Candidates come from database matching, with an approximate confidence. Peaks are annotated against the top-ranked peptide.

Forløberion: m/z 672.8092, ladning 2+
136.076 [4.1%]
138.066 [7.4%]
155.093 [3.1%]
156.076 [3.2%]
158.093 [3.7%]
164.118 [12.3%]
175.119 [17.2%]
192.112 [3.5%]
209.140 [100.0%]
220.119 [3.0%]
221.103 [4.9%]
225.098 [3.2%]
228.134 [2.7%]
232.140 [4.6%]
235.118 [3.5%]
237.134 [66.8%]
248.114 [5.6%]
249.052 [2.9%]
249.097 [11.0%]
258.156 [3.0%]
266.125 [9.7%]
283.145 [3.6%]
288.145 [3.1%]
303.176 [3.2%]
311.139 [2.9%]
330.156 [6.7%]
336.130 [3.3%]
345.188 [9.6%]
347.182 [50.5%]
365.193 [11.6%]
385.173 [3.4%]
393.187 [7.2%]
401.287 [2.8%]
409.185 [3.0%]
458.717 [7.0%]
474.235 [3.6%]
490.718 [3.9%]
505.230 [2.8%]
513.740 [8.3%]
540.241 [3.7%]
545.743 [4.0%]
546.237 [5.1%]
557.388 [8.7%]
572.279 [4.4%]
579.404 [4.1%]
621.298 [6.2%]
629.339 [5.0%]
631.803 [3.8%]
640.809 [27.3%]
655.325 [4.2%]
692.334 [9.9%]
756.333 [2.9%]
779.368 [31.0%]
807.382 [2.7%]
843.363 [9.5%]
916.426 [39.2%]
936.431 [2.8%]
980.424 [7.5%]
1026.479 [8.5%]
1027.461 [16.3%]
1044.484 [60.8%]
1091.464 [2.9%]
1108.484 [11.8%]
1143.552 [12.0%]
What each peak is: 158.093 (y1-NH3) | 175.119 (y1) | 209.140 (a2) | 225.098 (int HS) | 228.134 (int VQ) | 237.134 (b2) | 258.156 (y2-CH4SO) | 266.125 (int QH) | 345.188 (y3-CH4SO) | 347.182 (b3-H2O) | 365.193 (b3) | 409.185 (y3) | 458.717 (y8-CH4SO^2+) | 490.718 (y8^2+) | 545.743 (y9-H2O^2+) | 546.237 (y9-NH3^2+) | 621.298 (y5-CH4SO) | 640.809 (p-CH4SO^2+) | 692.334 (y6-CH4SO) | 756.333 (y6) | 779.368 (y7-CH4SO) | 807.382 (b7) | 843.363 (y7) | 916.426 (y8-CH4SO) | 936.431 (b8) | 980.424 (y8) | 1044.484 (y9-CH4SO) | 1091.464 (y9-NH3) | 1108.484 (y9) | 1143.552 (y10-CH4SO)
Top candidate: HVQHSAFESM[Oxidation]R
Chance of being right: 0.99
PTMs: oxidation on M10
Elemental formula: C56H85N19O18S
Calculated monoisotopic mass: 1343.6041 Da
Mass error: -0.2 ppm
Intensity explained: 75%
Backbone bonds with an ion: 7 of 10
Protein match: Uncharacterized protein (PTSG_07832, F2UGG5)
Measured neutral mass: 1343.604 Da

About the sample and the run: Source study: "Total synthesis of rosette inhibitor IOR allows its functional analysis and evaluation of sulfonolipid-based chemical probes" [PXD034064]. Protease: trypsin.